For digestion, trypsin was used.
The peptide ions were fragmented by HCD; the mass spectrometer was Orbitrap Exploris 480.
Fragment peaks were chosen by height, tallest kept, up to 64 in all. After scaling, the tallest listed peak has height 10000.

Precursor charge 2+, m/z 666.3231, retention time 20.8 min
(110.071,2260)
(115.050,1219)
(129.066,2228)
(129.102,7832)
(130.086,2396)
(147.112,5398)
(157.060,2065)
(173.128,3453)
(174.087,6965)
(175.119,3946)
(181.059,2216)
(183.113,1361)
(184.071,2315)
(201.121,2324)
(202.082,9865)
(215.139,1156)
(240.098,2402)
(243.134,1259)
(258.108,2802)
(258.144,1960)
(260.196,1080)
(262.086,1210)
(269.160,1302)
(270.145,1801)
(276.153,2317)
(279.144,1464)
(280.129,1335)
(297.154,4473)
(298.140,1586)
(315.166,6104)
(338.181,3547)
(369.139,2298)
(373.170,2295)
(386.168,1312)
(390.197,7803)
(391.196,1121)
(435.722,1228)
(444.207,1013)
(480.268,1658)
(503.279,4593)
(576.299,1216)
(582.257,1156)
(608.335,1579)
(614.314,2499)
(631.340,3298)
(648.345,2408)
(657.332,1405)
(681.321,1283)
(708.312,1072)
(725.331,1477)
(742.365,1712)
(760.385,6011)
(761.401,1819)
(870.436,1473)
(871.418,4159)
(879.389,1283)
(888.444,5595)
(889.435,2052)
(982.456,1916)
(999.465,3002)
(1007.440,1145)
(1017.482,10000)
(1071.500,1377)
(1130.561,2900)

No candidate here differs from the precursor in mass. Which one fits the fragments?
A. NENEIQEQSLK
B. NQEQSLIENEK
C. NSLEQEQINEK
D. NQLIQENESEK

NSLEQEQINEK, listed as C.

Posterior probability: 99%
Labelled peaks:
ion	m/z
y1-H2O	129.102
y1-NH3	130.086
y1	147.112
int(SL-CO)	173.128
a2	174.087
int(SL-H2O)	183.113
b2-H2O	184.071
int(SL)	201.121
b2	202.082
int(LE-CO)	215.139
int(EQ-H2O)	240.098
int(LE)	243.134
int(EQ)	258.108
y2-H2O	258.144
y2	276.153
b3-H2O	297.154
b3-NH3	298.140
b3	315.166
y3-NH3	373.170
int(QEQ)	386.168
y3	390.197
y7-H2O++	435.722
b4	444.207
y4	503.279
y5-NH3	614.314
y5	631.340
y6-H2O	742.365
y6	760.385
y7-H2O	870.436
y7-NH3	871.418
y7	888.444
y8-H2O	999.465
y8	1017.482
y9	1130.561